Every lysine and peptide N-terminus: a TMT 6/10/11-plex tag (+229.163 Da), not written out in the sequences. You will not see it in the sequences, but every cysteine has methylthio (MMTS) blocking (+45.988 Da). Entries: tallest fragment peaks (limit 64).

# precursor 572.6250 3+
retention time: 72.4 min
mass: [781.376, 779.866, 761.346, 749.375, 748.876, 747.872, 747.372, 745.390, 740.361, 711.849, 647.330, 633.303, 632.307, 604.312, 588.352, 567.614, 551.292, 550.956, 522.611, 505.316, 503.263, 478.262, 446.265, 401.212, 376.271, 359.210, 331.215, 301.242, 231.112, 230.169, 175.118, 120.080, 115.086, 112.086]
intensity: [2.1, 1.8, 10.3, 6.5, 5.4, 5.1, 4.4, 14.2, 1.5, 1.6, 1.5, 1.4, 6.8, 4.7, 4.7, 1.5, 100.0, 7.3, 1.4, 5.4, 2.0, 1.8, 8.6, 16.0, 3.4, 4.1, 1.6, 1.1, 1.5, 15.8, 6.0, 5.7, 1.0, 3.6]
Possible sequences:
- ESGEEFRM[Oxidation]EK (very strong)
PTMs: oxidation on M8 | Molecular formula: C67[13C]8H120N16[15N]2O25S | Calculated monoisotopic mass: 1714.8602 Da | Precursor mass error: -4.1 ppm | Explained intensity: 69% | Measured neutral mass: 1714.853 Da | Order taken from the database: S2-G3, F6-M8
Peak assignments:
* 376.271 = y1
* 505.316 = y2
* 478.262 = y5 2+
* 359.210 = b1
* 503.263 = b3
* 632.307 = b4
* 761.346 = b5
* 588.352 = y3-CH4SO
* 446.265 = y5-CH4SO 2+
* 331.215 = a1
* 604.312 = a4
* 551.292 = precursor-CH4SO 3+
* 112.086 = Imm-R-NH3
* 120.080 = Imm-F
* 230.169 = whole tag

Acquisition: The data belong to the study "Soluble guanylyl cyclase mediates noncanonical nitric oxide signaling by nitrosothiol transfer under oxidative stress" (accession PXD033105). The study covers Mus musculus and Rattus norvegicus. The digest was prepared with trypsin. Acquisition instrument: Q Exactive HF.